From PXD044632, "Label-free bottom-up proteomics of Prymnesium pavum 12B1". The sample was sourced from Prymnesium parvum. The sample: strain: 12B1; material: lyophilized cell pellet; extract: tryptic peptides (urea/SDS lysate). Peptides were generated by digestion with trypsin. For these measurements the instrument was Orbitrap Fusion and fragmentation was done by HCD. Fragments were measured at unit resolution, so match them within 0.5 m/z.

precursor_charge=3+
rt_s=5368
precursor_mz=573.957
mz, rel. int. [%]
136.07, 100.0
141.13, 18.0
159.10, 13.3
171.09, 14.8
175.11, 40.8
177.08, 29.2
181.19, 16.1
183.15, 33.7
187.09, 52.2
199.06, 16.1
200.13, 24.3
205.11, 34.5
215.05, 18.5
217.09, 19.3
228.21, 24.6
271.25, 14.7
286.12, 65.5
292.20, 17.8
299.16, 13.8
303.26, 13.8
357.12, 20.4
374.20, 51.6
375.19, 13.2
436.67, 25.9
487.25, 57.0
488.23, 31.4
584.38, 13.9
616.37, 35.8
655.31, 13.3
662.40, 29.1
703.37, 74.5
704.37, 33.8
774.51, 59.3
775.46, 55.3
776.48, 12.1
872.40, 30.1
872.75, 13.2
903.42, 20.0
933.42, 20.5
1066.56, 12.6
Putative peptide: ADVVQAAYQASELAQR 99%
Molecular formula: C73H118N22O26 | Calculated monoisotopic mass: 1718.8588 Da | Explained intensity: 55% | Bond coverage: 11 of 15 | Source protein: Peptidase M24 domain-containing protein (AB1Y20_009655, A0AB34K0Z8) | Neutral mass: 1718.849 Da | Residues whose order the peaks leave open: A1-D2, V4-A6, Y8-Q9
Fragment matches: imm(Y) (136.07) | y6 (703.37) | b3 (286.12) | y7 (774.51) | y4 (487.25) | b2 (187.09) | y3 (374.20) | y1 (175.11) | y5 (616.37) | y6 iso1 (704.37) | y3-NH3 or a4 (357.12) | b6 (584.38) | y2 (303.26) | a2 (159.10) | b7 (655.31) | y3 iso1 (375.19)